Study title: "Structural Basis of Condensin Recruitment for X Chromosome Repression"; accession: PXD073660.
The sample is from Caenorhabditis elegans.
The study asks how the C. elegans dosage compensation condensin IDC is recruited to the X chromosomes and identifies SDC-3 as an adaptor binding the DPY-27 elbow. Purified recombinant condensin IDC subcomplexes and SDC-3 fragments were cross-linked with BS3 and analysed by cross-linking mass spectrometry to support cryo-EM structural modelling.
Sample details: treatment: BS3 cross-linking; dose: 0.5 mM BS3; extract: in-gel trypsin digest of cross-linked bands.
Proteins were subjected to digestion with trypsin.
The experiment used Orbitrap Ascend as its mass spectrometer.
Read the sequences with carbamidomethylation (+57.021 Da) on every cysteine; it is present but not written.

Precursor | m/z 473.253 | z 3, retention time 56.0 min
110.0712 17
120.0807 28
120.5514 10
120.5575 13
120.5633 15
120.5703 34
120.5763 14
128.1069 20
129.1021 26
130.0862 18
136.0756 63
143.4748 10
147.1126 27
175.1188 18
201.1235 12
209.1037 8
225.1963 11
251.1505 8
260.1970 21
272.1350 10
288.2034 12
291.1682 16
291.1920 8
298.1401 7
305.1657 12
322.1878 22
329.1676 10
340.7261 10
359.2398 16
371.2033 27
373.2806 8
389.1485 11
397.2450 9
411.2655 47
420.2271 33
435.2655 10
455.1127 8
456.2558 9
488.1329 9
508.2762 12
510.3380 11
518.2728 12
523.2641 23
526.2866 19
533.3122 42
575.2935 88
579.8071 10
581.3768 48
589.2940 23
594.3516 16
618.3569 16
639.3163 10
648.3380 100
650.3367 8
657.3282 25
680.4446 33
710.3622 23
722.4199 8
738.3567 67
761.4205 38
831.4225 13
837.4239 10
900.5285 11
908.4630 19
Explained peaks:
147.1126  y1 +K
260.1970  y2 +L
420.2271  y3 +C
533.3122  y4 +L
648.3380  y5 +D
761.4205  y6 +L
397.2450  b3 +[Delta:H(2)C(2)]-EKI
526.2866  b4 +E
657.3282  b5 +M
329.1676  b5^2
129.1021  y1-18
130.0862  y1-17
508.2762  b4-18
639.3163  b5-18
389.1485  internal DLC
Plausible peptides:
* [Delta:H(2)C(2)]-EKIEMLDLCLK [medium]
Observed mass: 1416.737 Da